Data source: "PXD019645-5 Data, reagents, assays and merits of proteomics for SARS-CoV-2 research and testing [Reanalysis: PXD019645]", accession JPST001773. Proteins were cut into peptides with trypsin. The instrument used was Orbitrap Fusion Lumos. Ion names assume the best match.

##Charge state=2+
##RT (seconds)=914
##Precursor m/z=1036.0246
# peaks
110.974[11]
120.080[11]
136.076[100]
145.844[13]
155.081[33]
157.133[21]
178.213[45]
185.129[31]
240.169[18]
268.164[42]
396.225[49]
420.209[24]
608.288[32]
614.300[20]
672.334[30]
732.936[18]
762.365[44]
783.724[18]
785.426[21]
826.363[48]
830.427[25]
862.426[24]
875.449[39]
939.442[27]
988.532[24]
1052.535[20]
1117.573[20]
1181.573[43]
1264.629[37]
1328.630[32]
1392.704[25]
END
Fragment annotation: 136.076 = imm Y, 396.225 = int(PGLQ), 826.363 = y8, 762.365 = y8-CH4SO, 1181.573 = y11, 268.164 = int(PGL), 875.449 = y9-CH4SO, 155.081 = int(PG), 1328.630 = y12, 608.288 = y6, 185.129 = b2, 672.334 = int(PGLQFE), 939.442 = y9, 1392.704 = y13-CH4SO, 862.426 = y16 2+, 988.532 = y10-CH4SO, 420.209 = y4, 157.133 = a2, 1052.535 = y10, 1117.573 = y11-CH4SO, 120.080 = imm F
First choice: ALYPGLQFEIIAM(+15.99)STTGDK
Match confidence: 50%
Close rivals: ALYPGIQFEIIAM(+15.99)STTGDK (50%)
The sequence fits with Ile and with Leu.
Observed mass: 2070.035 Da